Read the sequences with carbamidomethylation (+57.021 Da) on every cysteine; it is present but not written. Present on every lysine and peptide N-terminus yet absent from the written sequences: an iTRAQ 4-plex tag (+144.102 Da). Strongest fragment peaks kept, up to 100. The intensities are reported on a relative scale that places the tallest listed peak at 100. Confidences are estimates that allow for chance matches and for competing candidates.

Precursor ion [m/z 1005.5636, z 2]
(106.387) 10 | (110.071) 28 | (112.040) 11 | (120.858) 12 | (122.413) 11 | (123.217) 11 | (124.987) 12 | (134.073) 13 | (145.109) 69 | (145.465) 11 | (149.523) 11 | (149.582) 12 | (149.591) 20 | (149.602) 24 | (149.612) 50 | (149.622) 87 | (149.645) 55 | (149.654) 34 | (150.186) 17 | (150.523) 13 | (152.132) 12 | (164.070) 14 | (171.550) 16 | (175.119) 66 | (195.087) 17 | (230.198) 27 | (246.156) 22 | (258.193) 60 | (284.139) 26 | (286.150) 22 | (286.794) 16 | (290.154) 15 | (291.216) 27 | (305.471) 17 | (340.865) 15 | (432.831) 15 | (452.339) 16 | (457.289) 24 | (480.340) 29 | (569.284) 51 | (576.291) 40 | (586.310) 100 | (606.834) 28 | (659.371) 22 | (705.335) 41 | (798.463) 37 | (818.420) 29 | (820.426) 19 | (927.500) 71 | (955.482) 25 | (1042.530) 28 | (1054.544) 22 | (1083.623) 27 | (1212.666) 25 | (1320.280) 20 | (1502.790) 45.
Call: LLHGMKDEIVPWQR - high
Mods: only the fixed ones; Monoisotopic mass: 2009.1124 Da; Precursor mass error: +0.1 ppm; Taxon: Mus musculus; Precursor neutral mass: 2009.113 Da
Labelled peaks:
ion	m/z
Imm-H	110.071
tag ion	145.109
y1	175.119
int(HG)	195.087
a1	230.198
b1	258.193
int(PW)	284.139
y2-NH3	286.150
a3	480.340
y4-NH3	569.284
int(GMKD)	576.291
y4	586.310
b8^2	606.834
y6	798.463
y12^2	820.426
y7	927.500
y8	1042.530
b7	1083.623
b8	1212.666
y11	1502.790

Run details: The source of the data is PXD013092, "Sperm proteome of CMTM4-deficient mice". Sample source (organism): Mus musculus. The sample: material: sperm; itraq mix: Cmtm4 knockout and wild type. The proteins were cleaved with trypsin. Data acquired on Q Exactive.